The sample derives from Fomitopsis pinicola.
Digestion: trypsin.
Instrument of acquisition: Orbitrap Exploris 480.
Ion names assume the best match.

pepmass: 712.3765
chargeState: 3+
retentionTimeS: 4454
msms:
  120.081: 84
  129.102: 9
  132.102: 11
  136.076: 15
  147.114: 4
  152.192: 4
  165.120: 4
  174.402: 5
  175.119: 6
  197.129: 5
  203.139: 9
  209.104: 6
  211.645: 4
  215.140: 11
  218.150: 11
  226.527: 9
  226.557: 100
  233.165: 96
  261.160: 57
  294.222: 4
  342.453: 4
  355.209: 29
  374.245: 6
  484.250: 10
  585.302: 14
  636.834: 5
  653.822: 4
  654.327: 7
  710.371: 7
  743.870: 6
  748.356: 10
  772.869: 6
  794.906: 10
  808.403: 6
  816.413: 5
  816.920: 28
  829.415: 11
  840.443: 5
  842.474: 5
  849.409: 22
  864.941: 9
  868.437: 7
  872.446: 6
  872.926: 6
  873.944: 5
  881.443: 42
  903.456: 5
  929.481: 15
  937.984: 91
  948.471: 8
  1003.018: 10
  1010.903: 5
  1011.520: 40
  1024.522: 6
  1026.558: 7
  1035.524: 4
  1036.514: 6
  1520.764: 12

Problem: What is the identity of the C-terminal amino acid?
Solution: Lysine, written K.

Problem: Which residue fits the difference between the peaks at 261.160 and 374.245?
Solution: Observed 113.085, residue mass 113.084, matched to leucine or isoleucine (L/I).

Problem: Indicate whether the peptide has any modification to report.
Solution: No, nothing to report.

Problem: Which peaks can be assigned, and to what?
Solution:
y1 +K 147.114
y2 +A 218.150
y3 +H 355.209
y4 +E 484.250
y5 +T 585.302
y6 +Y 748.356
y7 +T 849.409
y8 +V 948.471
y11 2+ +RDS 653.822
y12 2+ +I 710.371
y14 2+ +NV 816.920
y15 2+ +E 881.443
y16 2+ +L 937.984
y17 2+ +F 1011.520
b2 +IF 261.160
b3 +L 374.245
y1-H2O 129.102
y14-NH3 2+ 808.403
y15-H2O 2+ 872.446
y15-NH3 2+ 872.926
y16-NH3 2+ 929.481
a2 233.165
internal HA 209.104
imm. F 120.081
imm. Y 136.076
y11 2+ 13C 654.327

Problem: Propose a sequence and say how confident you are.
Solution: IFLENVIRDSVTYTEHAK (confidence 99%)

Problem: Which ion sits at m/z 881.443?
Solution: For m/z 881.443, the assignment is y15 2+: the last 15 residues (ENVIRDSVTYTEHAK), charge 2+.

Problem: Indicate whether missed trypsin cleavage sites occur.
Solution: 1, on the C-terminal side of R8.

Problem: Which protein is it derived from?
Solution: Histone H4 (DAEQUDRAFT_659702, A0A165UIA0, Daedalea quercina), residues 64 to 81; number of other genes with the same peptide: 3.

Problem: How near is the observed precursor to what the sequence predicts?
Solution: m/z (calc) = 712.3759; error = +0.8 ppm.